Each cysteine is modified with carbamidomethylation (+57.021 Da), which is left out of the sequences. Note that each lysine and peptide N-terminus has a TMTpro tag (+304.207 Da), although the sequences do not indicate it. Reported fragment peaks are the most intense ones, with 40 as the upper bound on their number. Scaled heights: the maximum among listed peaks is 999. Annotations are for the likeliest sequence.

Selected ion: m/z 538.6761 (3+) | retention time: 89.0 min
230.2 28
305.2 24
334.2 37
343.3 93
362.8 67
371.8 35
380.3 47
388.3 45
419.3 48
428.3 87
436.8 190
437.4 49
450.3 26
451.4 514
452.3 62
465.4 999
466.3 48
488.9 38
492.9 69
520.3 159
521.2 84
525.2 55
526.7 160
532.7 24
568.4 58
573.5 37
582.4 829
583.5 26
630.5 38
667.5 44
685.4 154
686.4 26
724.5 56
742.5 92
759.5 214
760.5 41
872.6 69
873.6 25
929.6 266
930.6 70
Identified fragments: 451.4 y1; 685.4 y3; 343.3 y3++; 742.5 y4; 428.3 y5++; 492.9 y6++; 630.5 b3; 759.5 b4; 380.3 b4++; 872.6 b5; 436.8 b5++; 929.6 b6; 465.4 b6++; 582.4 b8++; 520.3 y2-H2O; 667.5 y3-H2O; 724.5 y4-H2O; 362.8 y4-H2O++; 573.5 b8-H2O++; 452.3 y1 isotope; 686.4 y3 isotope; 760.5 b4 isotope; 873.6 b5 isotope; 930.6 b6 isotope
Likeliest peptide: LLVELGFSK
ID confidence: almost certain
Theoretical neutral mass: 1613.0049 Da
Bond coverage: 5 of 8
Organism: Homo sapiens
Order not shown by the fragments: L1-V3, F7-S8

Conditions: Sample from Homo sapiens. Recorded for this sample: material: retina (macular punch inferior to fovea); mixed in multiplex: post-mortem interval 12 h and 18 h, 7 donors; fraction: high pH fraction 40% acetonitrile. enzyme=trypsin. Instrument: Orbitrap Eclipse; fragmentation: CID. Fragment tolerance: 0.5 m/z.